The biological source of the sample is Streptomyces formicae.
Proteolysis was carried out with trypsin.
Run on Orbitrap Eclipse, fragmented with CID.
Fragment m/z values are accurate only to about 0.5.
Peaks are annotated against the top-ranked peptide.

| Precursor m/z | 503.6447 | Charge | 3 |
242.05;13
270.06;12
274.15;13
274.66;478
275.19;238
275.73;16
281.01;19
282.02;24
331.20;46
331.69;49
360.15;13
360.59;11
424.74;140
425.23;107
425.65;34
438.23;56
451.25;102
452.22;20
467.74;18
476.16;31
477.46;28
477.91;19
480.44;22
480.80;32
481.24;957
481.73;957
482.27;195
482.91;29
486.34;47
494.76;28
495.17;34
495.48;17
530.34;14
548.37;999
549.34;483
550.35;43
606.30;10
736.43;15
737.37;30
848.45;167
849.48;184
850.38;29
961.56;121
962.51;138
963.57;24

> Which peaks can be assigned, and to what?
- y2++, 274.66
- y3++, 331.20
- b5++, 424.74
- y1+, 451.25
- b6++, 481.24
- y2+, 548.37
- y2+ isotope, 549.34
- b5+, 848.45
- b6+, 961.56

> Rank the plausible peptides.
(+304.21)-DVSIEIPK(+304.21)
Confidence: 99%

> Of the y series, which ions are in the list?
y1, y2 and y3.

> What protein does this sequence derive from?
UvrABC system protein A (KY5_0719c, A0A291Q2M3), residues 33 to 40.